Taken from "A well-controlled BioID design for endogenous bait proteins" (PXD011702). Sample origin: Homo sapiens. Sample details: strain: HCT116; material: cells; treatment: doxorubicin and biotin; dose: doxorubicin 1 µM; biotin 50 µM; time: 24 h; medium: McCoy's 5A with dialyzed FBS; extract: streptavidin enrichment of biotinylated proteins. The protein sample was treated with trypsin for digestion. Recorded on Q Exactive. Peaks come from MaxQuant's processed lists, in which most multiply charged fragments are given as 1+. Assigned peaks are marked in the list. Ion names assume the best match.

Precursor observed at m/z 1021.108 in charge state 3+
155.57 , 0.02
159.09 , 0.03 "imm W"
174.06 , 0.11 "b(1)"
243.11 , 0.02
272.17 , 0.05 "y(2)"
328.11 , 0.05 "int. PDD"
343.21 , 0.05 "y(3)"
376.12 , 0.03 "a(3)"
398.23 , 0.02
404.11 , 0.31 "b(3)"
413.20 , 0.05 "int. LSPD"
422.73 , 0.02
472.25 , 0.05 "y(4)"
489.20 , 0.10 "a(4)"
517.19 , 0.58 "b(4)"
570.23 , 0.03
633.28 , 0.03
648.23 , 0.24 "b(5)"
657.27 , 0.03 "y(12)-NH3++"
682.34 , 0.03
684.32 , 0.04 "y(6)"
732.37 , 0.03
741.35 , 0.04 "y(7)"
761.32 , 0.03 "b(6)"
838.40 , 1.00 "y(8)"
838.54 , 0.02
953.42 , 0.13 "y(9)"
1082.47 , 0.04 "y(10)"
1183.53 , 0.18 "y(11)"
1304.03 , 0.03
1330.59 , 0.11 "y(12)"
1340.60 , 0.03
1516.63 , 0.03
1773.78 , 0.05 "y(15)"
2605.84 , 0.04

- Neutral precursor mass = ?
  Subtract 1.00728 from the m/z and multiply the result by 3: 3060.302 Da.

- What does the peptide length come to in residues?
  A total of 26 residues.

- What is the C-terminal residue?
  Arginine (R)

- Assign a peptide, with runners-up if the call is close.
  (+42.01)-MDDLMLSPDDIEQWFTEDPGPDEAPR (prob. 0.99)

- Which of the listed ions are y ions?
  y2, y3, y4, y6, y7, y8, y9, y10, y11, y12 and y15.

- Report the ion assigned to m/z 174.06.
  Ion: b(1). m/z: 174.06. Corresponds to the first residue (M), charge 1+.

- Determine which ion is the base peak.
  The peak at m/z 838.40 is y(8): the last 8 residues (PGPDEAPR), charge 1+.